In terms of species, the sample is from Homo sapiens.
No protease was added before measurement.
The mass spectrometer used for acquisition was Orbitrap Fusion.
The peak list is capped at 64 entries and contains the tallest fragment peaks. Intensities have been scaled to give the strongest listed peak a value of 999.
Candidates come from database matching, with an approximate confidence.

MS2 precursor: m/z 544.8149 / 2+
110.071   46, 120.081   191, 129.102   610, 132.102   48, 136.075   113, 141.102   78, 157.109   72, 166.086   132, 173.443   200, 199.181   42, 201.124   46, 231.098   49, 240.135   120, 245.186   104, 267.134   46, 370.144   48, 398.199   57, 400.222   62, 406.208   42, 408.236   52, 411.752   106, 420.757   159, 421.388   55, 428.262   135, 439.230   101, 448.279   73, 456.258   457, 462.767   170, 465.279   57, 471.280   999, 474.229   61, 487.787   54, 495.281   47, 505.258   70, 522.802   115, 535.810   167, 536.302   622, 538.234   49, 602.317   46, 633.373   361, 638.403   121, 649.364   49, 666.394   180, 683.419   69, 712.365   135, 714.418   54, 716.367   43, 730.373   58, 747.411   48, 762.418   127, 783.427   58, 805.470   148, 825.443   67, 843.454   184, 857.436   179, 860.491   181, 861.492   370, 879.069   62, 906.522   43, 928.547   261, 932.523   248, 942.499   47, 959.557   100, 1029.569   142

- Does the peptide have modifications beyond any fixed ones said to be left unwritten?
  No reportable modification.

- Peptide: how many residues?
  9 residues in total.

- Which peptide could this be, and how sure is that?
  RAVEPLRTF
Conf.: 99%

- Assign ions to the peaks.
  [(536.30, "p-NH3²⁺"), (456.26, "b4"), (861.49, "y7"), (633.37, "y5"), (932.52, "y8"), (120.08, "immonium F"), (666.39, "b6"), (535.81, "p-H2O²⁺"), (805.47, "b7-NH3"), (428.26, "a4"), (166.09, "y1"), (762.42, "y6"), (638.40, "a6"), (411.75, "b7²⁺"), (439.23, "b4-NH3"), (649.36, "b6-NH3"), (267.13, "y2"), (906.52, "b8-NH3"), (406.21, "y3-NH3")]

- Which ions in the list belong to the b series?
  b4, b6 and b7.

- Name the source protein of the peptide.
  N-acetylglucosamine-1-phosphodiester alpha-N-acetylglucosaminidase (NAGPA, Q9UK23), residues 96 to 104.

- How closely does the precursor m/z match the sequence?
  Referenced to the computed m/z of 544.8142, the error is +1.3 ppm.

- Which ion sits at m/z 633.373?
  The peak at m/z 633.373 is assigned to y5, which represents the last 5 residues (PLRTF), charge 1+.